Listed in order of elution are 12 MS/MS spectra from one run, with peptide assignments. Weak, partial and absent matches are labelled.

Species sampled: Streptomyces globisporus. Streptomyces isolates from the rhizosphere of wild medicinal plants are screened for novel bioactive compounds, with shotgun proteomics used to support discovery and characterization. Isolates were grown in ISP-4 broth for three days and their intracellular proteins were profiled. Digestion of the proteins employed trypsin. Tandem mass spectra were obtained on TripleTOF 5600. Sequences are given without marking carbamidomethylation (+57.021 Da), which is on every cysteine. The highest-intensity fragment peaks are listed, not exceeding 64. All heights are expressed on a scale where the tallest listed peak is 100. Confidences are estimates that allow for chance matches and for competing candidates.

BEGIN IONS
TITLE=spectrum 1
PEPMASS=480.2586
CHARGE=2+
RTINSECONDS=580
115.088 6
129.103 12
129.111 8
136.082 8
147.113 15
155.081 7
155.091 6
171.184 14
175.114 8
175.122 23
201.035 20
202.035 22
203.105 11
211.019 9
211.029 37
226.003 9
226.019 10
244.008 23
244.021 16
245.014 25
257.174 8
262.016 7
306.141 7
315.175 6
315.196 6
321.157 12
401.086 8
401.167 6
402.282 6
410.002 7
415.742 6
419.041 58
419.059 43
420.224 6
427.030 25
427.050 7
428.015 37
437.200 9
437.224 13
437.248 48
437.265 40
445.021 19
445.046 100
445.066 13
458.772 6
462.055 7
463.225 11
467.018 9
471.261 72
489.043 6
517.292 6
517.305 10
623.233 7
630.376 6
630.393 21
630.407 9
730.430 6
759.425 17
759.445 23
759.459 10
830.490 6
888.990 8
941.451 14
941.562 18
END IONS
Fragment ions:
147.113 y1
402.282 y3
517.305 y4
630.393 y5
759.445 y6
415.742 y7 2+
129.103 y1-H2O
471.261 parent-H2O 2+
Leading candidate: EAELDRVK, highly likely
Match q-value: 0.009

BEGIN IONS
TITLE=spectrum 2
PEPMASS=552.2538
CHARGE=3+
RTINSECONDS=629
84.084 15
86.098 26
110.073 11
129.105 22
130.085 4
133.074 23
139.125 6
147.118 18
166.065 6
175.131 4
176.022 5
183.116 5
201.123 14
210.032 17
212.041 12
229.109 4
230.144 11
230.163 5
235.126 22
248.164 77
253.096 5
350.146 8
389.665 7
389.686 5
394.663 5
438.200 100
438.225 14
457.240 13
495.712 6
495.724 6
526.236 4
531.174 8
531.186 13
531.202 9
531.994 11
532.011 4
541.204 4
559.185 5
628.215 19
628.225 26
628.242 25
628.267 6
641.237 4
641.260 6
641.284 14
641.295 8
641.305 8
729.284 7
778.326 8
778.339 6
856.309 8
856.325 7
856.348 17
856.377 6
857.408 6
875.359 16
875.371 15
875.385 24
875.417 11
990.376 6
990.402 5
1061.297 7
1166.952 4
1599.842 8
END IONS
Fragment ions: none made
Leading candidate: no peptide assigned

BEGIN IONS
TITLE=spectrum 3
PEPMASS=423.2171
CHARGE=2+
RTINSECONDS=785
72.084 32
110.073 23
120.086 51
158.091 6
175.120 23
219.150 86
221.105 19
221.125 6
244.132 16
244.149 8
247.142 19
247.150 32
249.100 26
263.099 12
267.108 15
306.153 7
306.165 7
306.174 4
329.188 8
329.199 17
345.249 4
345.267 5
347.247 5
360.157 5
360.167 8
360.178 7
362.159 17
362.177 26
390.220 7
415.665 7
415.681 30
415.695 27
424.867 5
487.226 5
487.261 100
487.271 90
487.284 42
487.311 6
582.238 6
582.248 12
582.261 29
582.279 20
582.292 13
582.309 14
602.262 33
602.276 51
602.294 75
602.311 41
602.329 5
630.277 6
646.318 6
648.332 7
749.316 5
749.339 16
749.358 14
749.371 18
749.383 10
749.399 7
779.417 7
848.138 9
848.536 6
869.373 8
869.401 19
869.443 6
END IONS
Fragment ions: none made
Leading candidate: unknown

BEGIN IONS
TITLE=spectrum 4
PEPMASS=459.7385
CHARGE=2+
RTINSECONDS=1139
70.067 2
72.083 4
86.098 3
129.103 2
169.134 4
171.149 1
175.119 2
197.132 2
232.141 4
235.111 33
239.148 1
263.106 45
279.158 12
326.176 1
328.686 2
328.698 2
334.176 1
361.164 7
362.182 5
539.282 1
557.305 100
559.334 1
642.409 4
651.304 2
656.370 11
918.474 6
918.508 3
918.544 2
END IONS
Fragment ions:
175.119 y1
232.141 y2
557.305 y5
279.158 y5 2+
656.370 y6
328.686 y6 2+
263.106 b2
235.111 a2
334.176 a3
918.474 parent
70.067 immonium P
72.083 immonium V
Leading candidate: DFVPVEGR, about even

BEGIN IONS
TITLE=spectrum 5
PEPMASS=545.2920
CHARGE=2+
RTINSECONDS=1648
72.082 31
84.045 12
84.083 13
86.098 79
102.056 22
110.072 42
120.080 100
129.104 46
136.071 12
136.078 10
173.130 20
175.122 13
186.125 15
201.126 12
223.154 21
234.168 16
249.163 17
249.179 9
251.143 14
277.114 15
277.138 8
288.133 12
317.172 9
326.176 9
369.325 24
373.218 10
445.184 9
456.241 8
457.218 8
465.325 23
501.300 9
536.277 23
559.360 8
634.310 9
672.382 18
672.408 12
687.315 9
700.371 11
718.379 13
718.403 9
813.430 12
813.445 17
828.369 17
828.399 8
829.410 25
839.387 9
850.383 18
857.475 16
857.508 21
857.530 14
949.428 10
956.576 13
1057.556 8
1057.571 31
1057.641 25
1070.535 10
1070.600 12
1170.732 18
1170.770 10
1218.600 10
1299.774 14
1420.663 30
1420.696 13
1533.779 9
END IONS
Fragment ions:
175.122 y1
700.371 y6
813.445 y7
249.163 a2
84.045 immonium E-H2O
86.098 immonium L/I
102.056 immonium E
136.078 immonium Y
Leading candidate: YLLEEPLGR, highly likely
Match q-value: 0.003

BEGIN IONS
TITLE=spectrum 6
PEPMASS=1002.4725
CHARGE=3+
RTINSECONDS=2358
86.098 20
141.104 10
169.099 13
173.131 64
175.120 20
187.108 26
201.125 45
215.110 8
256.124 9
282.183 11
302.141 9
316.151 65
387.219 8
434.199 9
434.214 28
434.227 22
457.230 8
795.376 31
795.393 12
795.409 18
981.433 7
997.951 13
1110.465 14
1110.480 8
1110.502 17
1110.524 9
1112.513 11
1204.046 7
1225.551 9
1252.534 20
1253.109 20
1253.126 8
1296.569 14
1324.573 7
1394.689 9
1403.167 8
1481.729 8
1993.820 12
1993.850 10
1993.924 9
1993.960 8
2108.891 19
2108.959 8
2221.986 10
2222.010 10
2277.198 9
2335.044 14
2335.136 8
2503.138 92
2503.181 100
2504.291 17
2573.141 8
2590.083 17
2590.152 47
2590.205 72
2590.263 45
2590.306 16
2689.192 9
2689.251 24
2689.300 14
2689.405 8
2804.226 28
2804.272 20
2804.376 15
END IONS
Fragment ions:
175.120 y1
434.214 y3
795.376 y6
981.433 y8
1110.480 y9
1324.573 y11
997.951 y17 2+
1204.046 y21 2+
1403.167 y25 2+
201.125 b2
316.151 b3
2573.141 y23-H2O
173.131 a2
86.098 immonium L/I
Leading candidate: SLDVSPALLDQAERGEVDEADFVDCVR, highly likely
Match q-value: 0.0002

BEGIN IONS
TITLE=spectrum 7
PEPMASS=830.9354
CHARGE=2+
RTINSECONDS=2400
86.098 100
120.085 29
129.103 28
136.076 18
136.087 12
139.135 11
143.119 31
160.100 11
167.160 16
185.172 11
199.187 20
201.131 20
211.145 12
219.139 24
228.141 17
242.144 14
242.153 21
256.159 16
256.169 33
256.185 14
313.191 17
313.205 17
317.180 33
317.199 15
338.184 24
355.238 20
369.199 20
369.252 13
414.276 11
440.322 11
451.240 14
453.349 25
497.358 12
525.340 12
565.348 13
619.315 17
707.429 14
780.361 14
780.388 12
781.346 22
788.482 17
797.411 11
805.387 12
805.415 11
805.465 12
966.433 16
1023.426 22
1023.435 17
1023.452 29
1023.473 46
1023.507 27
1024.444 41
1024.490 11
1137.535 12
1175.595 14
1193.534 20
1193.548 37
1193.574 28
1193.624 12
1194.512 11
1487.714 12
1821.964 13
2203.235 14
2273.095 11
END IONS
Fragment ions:
338.184 y2
780.361 y6
966.433 y7
1023.452 y8
1193.548 y10
355.238 b4
525.340 b6
86.098 immonium L/I
136.076 immonium Y
Leading candidate: LLAGLGIGWSPEEYR, almost certain
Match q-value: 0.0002

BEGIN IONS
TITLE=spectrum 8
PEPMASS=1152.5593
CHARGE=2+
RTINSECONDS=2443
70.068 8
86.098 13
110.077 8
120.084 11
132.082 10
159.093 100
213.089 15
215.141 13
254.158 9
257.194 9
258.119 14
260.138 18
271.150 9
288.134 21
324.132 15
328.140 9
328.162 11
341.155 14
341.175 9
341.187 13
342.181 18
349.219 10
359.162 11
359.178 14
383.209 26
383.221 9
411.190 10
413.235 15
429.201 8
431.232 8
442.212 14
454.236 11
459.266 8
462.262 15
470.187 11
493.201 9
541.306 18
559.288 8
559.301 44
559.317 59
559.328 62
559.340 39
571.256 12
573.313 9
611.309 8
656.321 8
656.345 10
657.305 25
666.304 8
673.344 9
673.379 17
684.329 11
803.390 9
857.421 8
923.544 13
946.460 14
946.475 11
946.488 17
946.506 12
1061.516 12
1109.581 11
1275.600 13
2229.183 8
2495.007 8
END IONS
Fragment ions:
462.262 y4
559.328 y5
673.379 y6
946.475 y8
1061.516 y9
215.141 b2
573.313 b5
656.345 y6-NH3
857.421 y15-H2O 2+
383.209 b3-H2O
454.236 b4-H2O
684.329 b6-H2O
429.201 internal TEPT
70.068 immonium P
86.098 immonium L/I
120.084 immonium F
159.093 immonium W
Leading candidate: LTWATEPTETLDWSNPPFAK, highly likely
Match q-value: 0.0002

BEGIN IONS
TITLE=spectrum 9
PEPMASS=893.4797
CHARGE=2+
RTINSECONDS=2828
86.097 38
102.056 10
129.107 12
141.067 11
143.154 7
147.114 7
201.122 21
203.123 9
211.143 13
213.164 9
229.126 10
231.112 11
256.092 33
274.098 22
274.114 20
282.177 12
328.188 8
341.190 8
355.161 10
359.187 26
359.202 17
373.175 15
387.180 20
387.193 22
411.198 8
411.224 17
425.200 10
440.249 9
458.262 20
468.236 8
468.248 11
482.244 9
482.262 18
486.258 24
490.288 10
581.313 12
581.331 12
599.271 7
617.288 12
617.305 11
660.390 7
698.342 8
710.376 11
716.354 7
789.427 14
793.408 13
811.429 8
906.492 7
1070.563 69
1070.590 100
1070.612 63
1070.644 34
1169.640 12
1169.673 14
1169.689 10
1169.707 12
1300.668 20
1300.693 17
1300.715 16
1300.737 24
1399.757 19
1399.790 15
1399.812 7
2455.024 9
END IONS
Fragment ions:
147.114 y1
490.288 y4
660.390 y6
789.427 y7
1070.612 y10
1169.673 y11
1300.715 y12
1399.790 y13
274.098 b3
387.193 b4
486.258 b5
617.288 b6
716.354 b7
141.067 b2-H2O
256.092 b3-H2O
468.248 b5-H2O
698.342 b7-H2O
458.262 a5
328.188 internal DIV
411.224 internal PLAE
482.262 internal PLAEA
581.331 internal PLAEAV
86.097 immonium L/I
102.056 immonium E
Leading candidate: GTDIVMVPLAEAVETLK, almost certain
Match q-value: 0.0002

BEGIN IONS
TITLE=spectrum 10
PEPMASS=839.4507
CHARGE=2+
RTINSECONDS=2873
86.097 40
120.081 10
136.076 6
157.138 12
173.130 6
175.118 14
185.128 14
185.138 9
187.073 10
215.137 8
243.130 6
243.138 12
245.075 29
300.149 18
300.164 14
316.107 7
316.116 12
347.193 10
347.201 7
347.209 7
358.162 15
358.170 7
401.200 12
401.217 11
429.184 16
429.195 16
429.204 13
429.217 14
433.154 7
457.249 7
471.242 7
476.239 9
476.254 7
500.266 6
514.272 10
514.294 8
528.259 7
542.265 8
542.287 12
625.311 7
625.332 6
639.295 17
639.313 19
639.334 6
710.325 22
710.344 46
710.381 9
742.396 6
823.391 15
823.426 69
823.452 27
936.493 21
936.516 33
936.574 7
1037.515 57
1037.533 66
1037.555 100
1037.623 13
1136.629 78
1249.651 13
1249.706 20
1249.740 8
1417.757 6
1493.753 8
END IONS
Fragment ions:
175.118 y1
347.201 y3
476.239 y4
639.313 y5
710.344 y6
823.426 y7
936.516 y8
1037.555 y9
1136.629 y10
1249.706 y11
185.128 b2
429.195 b4
542.287 b5
742.396 b7
401.200 a4
215.137 internal TL
245.075 internal DE
358.162 internal DEL
86.097 immonium L/I
136.076 immonium Y
Leading candidate: LADELVTLLAYEATR, almost certain
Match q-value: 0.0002

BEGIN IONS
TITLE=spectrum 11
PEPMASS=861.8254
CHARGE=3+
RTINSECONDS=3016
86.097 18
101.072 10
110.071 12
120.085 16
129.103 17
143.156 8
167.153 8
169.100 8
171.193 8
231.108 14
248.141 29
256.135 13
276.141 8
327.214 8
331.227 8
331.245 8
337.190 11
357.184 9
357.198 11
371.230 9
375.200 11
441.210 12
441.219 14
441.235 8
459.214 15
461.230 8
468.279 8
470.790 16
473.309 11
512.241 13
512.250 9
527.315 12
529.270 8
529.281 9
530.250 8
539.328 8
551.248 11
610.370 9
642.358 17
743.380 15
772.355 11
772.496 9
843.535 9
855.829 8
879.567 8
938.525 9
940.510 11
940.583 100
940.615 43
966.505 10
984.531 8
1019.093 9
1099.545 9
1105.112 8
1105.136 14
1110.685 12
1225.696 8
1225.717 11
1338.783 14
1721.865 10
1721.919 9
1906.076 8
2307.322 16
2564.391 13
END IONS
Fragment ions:
473.309 y5
772.496 y8
843.535 y9
940.583 y10
470.790 y10 2+
1110.685 y12
1225.717 y13
1338.783 y14
1019.093 y20 2+
1105.136 y22 2+
375.200 b3
129.103 y1-H2O
1906.076 y19-H2O
357.198 b3-H2O
529.281 b5-H2O
642.358 b6-H2O
101.072 a1
248.141 a2
855.829 parent-H2O 3+
371.230 internal ASVL
468.279 internal PASVL
86.097 immonium L/I
Leading candidate: QFVTALQLDTKLDGIPASVLAAALK, highly likely
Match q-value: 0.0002

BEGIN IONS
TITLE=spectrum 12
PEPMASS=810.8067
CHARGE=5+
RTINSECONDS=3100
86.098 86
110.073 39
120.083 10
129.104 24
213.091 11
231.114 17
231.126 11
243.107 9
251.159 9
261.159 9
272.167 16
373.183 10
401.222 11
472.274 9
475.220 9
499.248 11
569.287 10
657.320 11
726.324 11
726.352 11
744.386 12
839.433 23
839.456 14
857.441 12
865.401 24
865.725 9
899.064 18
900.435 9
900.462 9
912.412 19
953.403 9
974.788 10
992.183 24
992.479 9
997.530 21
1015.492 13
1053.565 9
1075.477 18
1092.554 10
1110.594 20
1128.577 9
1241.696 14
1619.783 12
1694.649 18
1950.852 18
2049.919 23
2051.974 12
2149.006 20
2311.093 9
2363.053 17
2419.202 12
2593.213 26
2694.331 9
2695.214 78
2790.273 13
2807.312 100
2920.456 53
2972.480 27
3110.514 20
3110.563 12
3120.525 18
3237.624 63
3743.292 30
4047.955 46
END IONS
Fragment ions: none made
Leading candidate: no confident match